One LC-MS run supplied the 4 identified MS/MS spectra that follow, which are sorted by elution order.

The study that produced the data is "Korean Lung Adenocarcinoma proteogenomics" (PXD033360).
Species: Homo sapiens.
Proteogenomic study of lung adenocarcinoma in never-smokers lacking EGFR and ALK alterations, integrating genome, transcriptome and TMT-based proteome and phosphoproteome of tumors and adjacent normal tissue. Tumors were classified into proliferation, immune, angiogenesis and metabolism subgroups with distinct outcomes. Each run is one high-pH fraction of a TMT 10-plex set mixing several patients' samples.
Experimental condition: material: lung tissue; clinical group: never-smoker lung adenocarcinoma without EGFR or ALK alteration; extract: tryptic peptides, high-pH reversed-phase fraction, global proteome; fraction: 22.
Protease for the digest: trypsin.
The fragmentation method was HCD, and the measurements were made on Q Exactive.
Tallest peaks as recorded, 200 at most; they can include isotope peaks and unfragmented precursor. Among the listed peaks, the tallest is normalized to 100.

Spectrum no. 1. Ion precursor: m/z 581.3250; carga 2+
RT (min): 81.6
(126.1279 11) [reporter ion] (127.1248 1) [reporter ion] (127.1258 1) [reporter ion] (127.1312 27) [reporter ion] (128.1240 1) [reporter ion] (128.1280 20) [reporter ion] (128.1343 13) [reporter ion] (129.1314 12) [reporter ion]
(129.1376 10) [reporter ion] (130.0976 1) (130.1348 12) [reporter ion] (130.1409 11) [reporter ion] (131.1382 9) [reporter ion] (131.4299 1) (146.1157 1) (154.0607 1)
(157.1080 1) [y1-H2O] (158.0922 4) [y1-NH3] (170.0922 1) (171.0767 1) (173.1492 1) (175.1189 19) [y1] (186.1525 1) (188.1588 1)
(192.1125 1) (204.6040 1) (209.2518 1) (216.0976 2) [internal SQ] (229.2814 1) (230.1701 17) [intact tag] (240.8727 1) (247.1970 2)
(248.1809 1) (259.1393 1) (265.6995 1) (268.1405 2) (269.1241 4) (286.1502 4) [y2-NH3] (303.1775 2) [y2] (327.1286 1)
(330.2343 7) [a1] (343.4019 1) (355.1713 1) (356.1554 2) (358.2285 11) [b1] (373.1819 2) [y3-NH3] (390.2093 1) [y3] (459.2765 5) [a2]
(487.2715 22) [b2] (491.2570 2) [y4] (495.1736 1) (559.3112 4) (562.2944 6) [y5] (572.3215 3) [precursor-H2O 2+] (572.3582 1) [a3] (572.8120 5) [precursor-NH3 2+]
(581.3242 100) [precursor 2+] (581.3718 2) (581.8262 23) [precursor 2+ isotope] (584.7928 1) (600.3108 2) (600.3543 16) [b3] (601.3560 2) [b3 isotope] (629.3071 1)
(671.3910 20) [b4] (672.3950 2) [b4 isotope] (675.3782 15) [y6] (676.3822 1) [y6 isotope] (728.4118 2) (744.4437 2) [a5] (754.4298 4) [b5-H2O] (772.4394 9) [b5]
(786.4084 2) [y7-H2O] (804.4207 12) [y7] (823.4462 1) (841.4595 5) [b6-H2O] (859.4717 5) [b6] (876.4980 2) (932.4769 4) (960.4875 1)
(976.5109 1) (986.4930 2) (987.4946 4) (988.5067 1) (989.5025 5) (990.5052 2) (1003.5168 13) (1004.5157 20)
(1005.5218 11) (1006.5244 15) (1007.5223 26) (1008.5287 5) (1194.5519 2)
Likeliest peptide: [TMT6plex]-QELATSQR
Conf.: 99%
Modifications: a TMT 6/10/11-plex tag on the N-terminus; Share of listed intensity explained: 75%; Protein match: Huntingtin-interacting protein 1 (HIP1, O00291); Location: 540-547; Neutral mass: 1160.635 Da; Residues the ladder does not order: none

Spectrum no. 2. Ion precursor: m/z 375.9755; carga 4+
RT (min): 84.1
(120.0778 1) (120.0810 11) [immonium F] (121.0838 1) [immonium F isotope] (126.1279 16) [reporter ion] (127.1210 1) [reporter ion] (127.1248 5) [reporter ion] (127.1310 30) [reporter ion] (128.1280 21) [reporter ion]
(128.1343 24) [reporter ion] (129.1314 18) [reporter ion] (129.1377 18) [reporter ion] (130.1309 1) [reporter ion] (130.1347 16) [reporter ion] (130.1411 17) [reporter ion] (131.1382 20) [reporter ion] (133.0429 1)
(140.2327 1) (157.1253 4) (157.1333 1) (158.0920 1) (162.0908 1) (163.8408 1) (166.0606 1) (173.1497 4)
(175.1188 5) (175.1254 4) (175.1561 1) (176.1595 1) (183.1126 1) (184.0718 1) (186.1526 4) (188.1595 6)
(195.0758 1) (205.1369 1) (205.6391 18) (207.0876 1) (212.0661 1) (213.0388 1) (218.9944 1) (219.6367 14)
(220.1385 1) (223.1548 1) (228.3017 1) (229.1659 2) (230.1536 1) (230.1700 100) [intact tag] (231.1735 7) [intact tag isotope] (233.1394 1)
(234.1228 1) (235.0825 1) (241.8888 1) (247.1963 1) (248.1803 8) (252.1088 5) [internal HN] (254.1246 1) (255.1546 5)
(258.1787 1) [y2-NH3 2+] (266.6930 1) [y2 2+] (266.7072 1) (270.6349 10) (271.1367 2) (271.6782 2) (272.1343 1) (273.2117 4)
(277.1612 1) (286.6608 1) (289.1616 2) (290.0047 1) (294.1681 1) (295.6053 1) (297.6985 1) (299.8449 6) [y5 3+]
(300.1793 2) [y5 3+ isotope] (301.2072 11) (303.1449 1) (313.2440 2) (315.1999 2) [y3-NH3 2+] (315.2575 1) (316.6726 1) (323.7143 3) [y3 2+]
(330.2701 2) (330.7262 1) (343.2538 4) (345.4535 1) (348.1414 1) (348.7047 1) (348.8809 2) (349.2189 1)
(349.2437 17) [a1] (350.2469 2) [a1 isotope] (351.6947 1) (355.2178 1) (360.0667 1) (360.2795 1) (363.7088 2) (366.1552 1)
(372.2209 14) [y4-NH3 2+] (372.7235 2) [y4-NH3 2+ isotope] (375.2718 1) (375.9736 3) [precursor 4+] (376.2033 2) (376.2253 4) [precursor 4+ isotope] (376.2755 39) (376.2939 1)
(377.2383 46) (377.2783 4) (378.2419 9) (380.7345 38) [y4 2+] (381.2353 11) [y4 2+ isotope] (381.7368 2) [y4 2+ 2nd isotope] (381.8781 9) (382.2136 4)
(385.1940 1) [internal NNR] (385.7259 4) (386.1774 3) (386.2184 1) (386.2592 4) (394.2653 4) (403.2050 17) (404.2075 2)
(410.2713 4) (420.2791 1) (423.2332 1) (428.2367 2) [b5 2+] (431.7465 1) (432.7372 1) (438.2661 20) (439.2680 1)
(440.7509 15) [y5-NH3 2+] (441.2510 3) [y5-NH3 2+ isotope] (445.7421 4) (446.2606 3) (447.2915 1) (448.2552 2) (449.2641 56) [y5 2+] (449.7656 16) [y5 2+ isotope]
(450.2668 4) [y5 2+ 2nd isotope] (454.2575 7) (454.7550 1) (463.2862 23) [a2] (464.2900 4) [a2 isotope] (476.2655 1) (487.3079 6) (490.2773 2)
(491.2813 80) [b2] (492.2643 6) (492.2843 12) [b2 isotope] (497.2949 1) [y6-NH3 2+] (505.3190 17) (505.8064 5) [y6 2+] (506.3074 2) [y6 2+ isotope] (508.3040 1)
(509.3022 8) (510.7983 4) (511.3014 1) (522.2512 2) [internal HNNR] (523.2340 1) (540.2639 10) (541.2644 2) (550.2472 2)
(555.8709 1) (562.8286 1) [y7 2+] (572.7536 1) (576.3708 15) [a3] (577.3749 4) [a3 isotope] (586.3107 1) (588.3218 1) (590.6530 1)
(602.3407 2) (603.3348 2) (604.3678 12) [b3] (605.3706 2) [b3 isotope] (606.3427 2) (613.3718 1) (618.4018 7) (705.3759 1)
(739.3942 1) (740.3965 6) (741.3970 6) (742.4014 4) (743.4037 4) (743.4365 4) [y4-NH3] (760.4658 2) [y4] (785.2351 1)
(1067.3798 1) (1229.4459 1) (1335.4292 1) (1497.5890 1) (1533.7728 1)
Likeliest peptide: [TMT6plex]-FNIHNNRK[TMT6plex]
Conf.: 98%
Modifications: a TMT 6/10/11-plex tag on the N-terminus and a TMT 6/10/11-plex tag on K8; Share of listed intensity explained: 59%; Protein match: Zinc finger RNA-binding protein (ZFR, Q96KR1); Location: 1042-1049; Neutral mass: 1499.873 Da; Residues the ladder does not order: R7-K8

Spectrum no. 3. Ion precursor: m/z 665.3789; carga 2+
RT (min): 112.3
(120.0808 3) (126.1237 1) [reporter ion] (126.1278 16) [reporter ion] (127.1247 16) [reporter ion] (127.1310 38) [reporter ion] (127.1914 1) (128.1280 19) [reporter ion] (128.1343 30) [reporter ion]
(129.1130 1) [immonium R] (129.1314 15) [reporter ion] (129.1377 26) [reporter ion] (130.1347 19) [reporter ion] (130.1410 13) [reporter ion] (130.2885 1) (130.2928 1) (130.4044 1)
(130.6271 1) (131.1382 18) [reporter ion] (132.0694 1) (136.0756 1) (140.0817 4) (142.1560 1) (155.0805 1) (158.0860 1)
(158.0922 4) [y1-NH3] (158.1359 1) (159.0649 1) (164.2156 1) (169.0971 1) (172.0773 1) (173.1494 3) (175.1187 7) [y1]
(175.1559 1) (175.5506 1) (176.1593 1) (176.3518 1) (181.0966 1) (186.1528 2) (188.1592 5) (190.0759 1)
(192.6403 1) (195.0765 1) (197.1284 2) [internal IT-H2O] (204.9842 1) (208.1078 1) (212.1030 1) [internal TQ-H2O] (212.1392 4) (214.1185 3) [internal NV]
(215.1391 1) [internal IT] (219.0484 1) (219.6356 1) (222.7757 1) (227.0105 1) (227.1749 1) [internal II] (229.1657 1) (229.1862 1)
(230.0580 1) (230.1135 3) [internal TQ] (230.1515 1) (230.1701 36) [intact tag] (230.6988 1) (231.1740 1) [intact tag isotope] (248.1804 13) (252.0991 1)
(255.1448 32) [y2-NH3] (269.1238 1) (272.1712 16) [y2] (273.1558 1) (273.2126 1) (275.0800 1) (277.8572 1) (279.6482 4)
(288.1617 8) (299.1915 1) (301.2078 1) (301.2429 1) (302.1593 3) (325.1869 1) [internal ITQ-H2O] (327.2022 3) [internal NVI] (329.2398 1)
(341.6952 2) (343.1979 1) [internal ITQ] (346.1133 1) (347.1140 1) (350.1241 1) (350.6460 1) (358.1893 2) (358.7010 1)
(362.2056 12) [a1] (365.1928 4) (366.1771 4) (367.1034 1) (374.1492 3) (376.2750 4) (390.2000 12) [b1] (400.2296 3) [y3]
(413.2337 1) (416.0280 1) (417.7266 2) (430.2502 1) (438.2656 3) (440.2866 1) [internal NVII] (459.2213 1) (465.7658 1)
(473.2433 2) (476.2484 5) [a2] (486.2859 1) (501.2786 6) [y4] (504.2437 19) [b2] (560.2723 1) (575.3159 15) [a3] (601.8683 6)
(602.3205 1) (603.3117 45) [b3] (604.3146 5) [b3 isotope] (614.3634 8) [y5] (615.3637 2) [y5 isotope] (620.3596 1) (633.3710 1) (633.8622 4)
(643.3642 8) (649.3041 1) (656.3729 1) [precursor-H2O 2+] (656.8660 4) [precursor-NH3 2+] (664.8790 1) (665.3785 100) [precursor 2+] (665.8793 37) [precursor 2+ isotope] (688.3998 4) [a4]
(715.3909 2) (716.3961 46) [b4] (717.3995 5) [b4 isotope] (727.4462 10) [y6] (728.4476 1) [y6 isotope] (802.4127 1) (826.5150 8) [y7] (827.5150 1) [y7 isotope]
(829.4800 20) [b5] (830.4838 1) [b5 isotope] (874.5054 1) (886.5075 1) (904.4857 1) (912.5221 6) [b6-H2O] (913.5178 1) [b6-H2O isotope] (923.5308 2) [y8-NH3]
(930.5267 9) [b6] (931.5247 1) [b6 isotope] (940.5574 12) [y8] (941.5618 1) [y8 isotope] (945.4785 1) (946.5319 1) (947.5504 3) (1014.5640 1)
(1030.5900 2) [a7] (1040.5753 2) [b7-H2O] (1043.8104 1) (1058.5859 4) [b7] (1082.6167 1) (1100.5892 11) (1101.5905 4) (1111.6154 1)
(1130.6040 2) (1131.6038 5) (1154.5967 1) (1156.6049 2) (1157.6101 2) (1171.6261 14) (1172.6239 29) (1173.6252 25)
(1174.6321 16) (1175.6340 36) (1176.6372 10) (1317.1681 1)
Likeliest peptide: [TMT6plex]-C[Carbamidomethyl]NVIITQPR
Conf.: 99%
Modifications: a TMT 6/10/11-plex tag on the N-terminus and carbamidomethylation on C1; Share of listed intensity explained: 70%; Protein match: ATP-dependent RNA helicase DHX30 (DHX30, Q7L2E3); Location: 484-492; Neutral mass: 1328.743 Da; Residues the ladder does not order: none

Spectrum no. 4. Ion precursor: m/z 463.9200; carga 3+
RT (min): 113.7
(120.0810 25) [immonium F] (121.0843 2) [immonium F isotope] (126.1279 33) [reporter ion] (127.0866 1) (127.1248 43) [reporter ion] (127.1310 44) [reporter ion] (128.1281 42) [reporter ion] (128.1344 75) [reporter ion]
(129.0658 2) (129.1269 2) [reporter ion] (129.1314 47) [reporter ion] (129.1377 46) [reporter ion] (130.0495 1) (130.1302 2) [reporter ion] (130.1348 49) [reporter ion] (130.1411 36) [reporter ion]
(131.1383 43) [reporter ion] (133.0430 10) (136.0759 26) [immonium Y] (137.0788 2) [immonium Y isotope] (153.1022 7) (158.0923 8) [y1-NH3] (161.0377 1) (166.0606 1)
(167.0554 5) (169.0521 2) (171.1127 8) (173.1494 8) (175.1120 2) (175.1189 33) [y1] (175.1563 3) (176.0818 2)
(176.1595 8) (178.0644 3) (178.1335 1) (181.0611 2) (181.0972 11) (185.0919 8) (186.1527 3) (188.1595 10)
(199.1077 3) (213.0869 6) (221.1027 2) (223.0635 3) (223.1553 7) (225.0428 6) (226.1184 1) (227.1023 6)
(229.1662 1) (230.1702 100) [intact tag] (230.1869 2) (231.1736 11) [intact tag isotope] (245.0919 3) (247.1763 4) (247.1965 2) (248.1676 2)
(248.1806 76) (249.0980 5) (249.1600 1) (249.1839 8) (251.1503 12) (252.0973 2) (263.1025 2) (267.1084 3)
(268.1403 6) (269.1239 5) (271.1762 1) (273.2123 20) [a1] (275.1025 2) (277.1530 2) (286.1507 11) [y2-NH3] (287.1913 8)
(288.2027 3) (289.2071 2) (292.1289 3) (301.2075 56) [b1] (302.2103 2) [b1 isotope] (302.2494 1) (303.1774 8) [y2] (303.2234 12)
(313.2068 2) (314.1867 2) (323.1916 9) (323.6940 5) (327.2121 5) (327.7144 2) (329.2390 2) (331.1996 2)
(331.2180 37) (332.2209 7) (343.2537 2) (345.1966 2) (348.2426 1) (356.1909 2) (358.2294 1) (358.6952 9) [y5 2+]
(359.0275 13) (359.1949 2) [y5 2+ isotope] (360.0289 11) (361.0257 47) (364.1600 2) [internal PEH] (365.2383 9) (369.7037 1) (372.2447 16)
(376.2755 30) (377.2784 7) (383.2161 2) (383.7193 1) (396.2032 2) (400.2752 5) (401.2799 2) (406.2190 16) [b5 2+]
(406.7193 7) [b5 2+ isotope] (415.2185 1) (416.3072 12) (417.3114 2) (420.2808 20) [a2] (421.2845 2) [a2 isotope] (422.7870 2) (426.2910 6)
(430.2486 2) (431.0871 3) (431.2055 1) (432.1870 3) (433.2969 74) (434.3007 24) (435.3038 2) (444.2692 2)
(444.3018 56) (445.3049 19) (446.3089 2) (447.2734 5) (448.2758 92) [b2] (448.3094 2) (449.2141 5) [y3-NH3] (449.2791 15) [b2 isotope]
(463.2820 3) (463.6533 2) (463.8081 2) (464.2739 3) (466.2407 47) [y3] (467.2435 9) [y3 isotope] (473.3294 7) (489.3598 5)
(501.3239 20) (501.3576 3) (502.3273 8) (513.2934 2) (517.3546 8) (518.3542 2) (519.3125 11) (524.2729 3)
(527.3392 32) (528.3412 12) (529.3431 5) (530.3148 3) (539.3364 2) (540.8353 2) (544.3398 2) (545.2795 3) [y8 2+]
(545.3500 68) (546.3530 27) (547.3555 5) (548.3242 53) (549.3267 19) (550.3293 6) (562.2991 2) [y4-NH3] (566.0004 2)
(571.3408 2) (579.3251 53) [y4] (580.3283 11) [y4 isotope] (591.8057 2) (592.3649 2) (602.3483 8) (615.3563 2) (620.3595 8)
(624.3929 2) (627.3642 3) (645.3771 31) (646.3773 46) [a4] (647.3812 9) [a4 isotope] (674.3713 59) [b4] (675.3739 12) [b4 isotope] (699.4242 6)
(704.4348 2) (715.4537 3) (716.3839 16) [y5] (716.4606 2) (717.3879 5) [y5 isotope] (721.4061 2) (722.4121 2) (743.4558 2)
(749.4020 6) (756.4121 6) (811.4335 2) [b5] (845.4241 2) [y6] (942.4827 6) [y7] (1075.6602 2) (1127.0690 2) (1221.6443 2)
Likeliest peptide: [TMT6plex]-AFPEHLYQR
Conf.: 99%
Modifications: a TMT 6/10/11-plex tag on the N-terminus; Share of listed intensity explained: 51%; Protein match: Dihydropyrimidinase-related protein 1 (CRMP1, Q14194); Location: 473-481; Neutral mass: 1388.738 Da; Residues the ladder does not order: none